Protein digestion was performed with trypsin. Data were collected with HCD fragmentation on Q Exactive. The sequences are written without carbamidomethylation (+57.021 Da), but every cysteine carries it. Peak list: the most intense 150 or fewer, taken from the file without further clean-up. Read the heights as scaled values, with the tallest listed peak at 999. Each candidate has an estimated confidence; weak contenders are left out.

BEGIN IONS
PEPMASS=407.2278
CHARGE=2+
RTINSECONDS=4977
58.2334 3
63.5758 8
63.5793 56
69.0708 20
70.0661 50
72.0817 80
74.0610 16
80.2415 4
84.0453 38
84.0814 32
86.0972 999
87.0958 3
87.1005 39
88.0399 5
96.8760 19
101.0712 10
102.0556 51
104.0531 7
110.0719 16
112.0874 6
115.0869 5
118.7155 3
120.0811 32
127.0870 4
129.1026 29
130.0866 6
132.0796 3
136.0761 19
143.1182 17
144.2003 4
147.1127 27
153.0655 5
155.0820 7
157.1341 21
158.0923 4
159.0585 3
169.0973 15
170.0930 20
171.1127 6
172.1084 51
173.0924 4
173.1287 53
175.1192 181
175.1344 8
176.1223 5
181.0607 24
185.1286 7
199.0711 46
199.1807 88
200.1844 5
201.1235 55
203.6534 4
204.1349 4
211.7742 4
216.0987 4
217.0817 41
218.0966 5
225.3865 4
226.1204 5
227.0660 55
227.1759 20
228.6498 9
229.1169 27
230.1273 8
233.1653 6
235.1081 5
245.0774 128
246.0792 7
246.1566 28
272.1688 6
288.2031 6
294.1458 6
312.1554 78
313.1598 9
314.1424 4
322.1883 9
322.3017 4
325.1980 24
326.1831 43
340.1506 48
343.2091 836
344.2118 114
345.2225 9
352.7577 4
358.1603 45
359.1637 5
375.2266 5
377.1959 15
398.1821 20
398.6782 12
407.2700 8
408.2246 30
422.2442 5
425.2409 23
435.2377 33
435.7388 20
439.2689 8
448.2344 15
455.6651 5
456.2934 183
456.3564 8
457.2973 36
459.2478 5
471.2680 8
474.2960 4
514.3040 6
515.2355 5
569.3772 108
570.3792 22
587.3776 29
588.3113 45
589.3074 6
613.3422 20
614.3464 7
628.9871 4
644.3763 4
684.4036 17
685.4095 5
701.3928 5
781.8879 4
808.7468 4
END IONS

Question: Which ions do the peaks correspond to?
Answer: 175.1192 y1 +R; 246.1566 y2 +A; 343.2091 y3 +P; 456.2934 y4 +I; 228.6498 y4(2+); 569.3772 y5 +I; 684.4036 y6 +D; 245.0774 b2 +ED; 358.1603 b3 +I; 158.0923 y1-17; 325.1980 y3-18; 326.1831 y3-17; 439.2689 y4-17; 227.0660 b2-18; 340.1506 b3-18; 102.0556 a1; 217.0817 a2; 169.0973 int. PA; 199.1807 int. II-28; 201.1235 int. DI-28; 227.1759 int. II; 229.1169 int. DI; 70.0661 imm(P); 84.0453 imm(E-18); 86.0972 imm(L/I); 88.0399 imm(D); 112.0874 imm(R-17); 87.1005 imm(L/I) 13C; 176.1223 y1 13C; 200.1844 int. II-28 13C; 246.0792 b2 13C; 344.2118 y3 13C; 359.1637 b3 13C; 457.2973 y4 13C; 570.3792 y5 13C; 685.4095 y6 13C

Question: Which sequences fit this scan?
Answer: EDIIPAR - 0.99

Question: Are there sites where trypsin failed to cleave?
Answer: No missed cleavages.

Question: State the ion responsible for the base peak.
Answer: m/z 86.0972 is identified as imm(L/I), representing the immonium ion of leucine or isoleucine.

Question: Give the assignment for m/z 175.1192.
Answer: m/z: 175.1192 | Ion: y1 | Description: the last residue (R), charge 1+

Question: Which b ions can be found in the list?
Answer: b2 and b3.